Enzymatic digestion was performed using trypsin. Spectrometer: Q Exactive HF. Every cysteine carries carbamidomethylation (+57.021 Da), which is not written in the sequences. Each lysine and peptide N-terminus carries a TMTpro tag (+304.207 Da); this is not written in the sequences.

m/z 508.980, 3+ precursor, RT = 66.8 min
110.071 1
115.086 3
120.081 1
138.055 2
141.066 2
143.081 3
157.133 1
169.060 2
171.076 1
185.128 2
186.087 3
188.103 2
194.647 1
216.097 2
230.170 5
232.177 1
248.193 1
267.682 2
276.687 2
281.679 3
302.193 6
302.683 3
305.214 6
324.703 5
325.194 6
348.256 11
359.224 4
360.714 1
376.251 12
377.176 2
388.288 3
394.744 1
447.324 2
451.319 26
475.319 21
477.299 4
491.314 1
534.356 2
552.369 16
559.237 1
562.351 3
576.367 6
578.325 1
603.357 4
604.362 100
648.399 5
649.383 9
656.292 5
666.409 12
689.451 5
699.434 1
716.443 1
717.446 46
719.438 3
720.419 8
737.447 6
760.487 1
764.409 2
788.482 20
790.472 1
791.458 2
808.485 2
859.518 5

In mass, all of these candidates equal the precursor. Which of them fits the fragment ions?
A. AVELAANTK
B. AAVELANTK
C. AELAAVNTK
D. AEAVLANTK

Choose A, AVELAANTK. Counting the matched b and y ions gives 12 for A, 8 for B, 6 for C and 8 for D.

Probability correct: 0.99
Fragment matches: b3 604.362 | b4 717.446 | y1 451.319 | b2 475.319 | b5 788.482 | y2 552.369 | b1 376.251 | y3 666.409 | a1 348.256 | y3-17 649.383 | y4-17 720.419 | y4 737.447 | a3 576.367 | y3-17^2 325.194 | cleaved tag 305.214 | y3-18^2 324.703 | b6 859.518 | y3-18 648.399 | a4 689.451 | y4-18 719.438 | int. AA-28 115.086 | int. AA 143.081 | int. AN 186.087 | y2-18 534.356 | y2-18^2 267.682 | int. NT 216.097 | y5-17 791.458 | int. NT-28 188.103 | int. LA 185.128 | y5 808.485 | y2^2 276.687 | a2 447.324 | y4-17^2 360.714 | y5-18 790.472 | b4-18 699.434 | int. LA-28 157.133 | a5 760.487